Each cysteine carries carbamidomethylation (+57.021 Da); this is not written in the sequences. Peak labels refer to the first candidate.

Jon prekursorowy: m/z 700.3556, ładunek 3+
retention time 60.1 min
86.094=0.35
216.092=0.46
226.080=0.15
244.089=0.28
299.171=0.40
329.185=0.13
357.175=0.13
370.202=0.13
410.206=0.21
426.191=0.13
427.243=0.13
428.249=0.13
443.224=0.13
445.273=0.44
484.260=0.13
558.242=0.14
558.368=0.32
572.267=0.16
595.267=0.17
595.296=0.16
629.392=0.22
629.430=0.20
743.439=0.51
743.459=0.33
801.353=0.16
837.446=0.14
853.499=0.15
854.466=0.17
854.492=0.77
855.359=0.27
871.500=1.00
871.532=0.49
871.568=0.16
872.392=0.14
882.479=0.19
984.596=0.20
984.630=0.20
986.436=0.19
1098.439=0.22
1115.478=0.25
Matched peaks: y4 = 445.273, y5 +I = 558.368, y6 +A = 629.392, y7 +N = 743.439, y8 +Q = 871.500, y9 +I = 984.596, b2 +TN = 216.092, b3 +L = 329.185, b4 +N = 443.224, b5 +E = 572.267, b7 +ND = 801.353, b8 +A = 872.392, b9 +N = 986.436, b10 +E = 1115.478, y4-NH3 = 428.249, y8-NH3 = 854.466, b4-NH3 = 426.191, b8-NH3 = 855.359, b10-NH3 = 1098.439, int. NAI = 299.171, int. LNE = 357.175, Imm-L/I = 86.094
Best candidate: TNLNENDANEIQNAINALK
Match probability: 99%
Mods: none
Chemical formula: C86H143N27O34
Theoretical neutral mass: 2098.0291 Da
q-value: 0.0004
Protein match: Chaperone protein DnaK (dnaK, P55994)
Protein positions: 549-567
Taxon: Helicobacter pylori
Neutral mass: 2098.045 Da
Residues the ladder does not order: T1-N2, N6-D7, N16-K19

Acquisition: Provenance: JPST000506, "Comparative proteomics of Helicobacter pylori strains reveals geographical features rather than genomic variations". Protein cleavage by trypsin.